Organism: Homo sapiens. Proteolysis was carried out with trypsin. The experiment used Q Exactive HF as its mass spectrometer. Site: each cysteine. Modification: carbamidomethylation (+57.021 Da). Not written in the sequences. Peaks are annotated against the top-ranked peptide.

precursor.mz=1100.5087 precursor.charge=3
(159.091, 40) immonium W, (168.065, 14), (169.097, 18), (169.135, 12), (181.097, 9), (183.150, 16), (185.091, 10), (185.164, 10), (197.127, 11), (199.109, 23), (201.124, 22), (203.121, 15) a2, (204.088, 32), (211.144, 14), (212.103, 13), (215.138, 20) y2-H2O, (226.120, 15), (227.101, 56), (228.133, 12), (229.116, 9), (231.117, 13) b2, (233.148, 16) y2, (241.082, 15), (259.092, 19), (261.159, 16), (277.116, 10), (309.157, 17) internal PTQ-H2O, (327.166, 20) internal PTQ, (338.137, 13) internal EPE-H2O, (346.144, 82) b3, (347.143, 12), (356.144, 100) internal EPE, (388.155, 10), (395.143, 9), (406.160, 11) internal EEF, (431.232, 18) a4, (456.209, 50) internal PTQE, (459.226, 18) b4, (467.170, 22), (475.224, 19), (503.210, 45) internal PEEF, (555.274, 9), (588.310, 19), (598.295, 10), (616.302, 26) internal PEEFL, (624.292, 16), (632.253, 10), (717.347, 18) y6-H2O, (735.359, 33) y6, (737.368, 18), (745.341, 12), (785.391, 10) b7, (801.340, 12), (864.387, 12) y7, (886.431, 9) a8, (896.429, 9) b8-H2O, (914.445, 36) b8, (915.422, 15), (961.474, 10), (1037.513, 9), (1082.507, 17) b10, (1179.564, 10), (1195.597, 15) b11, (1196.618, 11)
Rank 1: VMDLPTQEPALGTTCYASGWGSIEPEEFLT - 90%
Modified residues: only the fixed ones; Chemical formula: C146H219N33O50S2; Cleavages seen: 10 of 29; Residues the ladder does not order: V1-M2, P5-Q7, P9-A10, G12-I23, P25-F28, L29-T30